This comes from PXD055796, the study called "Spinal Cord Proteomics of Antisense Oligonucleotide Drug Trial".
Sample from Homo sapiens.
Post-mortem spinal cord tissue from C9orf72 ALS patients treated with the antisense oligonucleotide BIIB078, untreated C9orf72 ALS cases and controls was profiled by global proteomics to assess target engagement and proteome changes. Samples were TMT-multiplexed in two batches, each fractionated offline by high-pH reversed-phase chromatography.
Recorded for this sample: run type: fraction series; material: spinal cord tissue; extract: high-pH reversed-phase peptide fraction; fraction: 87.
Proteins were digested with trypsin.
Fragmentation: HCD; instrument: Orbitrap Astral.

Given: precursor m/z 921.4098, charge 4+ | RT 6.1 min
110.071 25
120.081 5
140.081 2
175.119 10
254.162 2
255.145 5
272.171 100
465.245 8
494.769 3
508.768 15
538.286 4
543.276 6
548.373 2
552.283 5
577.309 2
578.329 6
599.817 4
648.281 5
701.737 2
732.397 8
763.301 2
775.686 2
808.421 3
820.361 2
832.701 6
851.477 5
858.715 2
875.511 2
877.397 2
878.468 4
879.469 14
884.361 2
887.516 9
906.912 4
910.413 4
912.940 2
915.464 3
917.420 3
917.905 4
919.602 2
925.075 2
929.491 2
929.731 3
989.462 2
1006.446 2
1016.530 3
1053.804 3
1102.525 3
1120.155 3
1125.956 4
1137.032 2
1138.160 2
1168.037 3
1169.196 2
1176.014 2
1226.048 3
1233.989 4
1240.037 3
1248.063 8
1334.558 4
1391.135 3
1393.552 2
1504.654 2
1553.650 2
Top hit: (+304.21)-C(+57.02)LPGFHSLSEGGC(+57.02)RPC(+57.02)TC(+57.02)NPAGSLDTC(+57.02)DPR
Chance of being right: 0.90
Modified residues: a TMTpro tag on the N-terminus, carbamidomethylation on C1, carbamidomethylation on C13, carbamidomethylation on C16, carbamidomethylation on C18 and carbamidomethylation on C27 | Molecular formula: C143[13C]7H237N45[15N]2O51S5 | Monoisotopic mass: 3681.6176 Da | Mass error: -2.0 ppm | Explained intensity: 66% | Backbone bonds with an ion: 13 of 29 | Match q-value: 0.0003 | Species: Homo sapiens | Residues whose order the peaks leave open: P3-G4, S9-E10, G11-N19, P20-L24, T26-D28
Assignments: 272.171 is y2, 110.071 is imm H, 508.768 is b6^2+, 879.469 is b5, 175.119 is y1, 1248.063 is b19^2+, 732.397 is b4, 465.245 is b1, 543.276 is b7-H2O^2+, 578.329 is b2, 648.281 is y5, 120.081 is imm F, 255.145 is y2-NH3, 851.477 is a5, 552.283 is b7^2+, 1233.989 is y22^2+, 599.817 is b8-H2O^2+, 1125.956 is y20^2+, 1016.530 is b6, 763.301 is y6, 254.162 is y2-H2O